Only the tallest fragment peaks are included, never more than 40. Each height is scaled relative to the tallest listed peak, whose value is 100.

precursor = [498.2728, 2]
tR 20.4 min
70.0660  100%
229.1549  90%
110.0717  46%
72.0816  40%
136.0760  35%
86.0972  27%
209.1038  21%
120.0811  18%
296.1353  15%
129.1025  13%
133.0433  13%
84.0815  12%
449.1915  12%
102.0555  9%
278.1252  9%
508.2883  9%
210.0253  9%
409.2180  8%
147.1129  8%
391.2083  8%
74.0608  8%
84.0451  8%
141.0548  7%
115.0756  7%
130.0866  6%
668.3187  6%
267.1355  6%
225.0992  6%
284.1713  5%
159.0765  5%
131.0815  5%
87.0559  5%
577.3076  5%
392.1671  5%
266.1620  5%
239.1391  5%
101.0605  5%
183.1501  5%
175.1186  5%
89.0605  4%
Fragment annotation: 229.15 (y2 +PL), 209.10 (b2 +AH), 296.14 (b3 +S), 409.22 (b4 +L), 508.29 (b5 +V), 668.32 (b6 +C(+57.02)), 278.13 (b3-H2O), 391.21 (b4-H2O), 225.10 (int HS), 70.07 (imm P), 72.08 (imm V), 86.10 (imm L/I), 110.07 (imm H), 133.04 (imm C(cam))
What it could be:
1. AHSLVC(+57.02)VPL, probability 99%
Mods: carbamidomethylation on C6 | Chemical formula: C44H74N12O12S | Theoretical neutral mass: 994.5270 Da | Mass error: +4.1 ppm | Bond coverage: 6 of 8 | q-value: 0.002 | Order not shown by the fragments: A1-H2, P8-L9

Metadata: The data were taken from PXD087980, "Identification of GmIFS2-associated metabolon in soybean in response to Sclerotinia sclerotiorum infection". Sample from Glycine max. The sample: strain: Williams 82; material: stem; genotype: GmIFS2-YFP transgenic; treatment: Sclerotinia sclerotiorum infection; extract: anti-GFP co-immunoprecipitation. Protease for the digest: trypsin. The measurements were made on Q Exactive.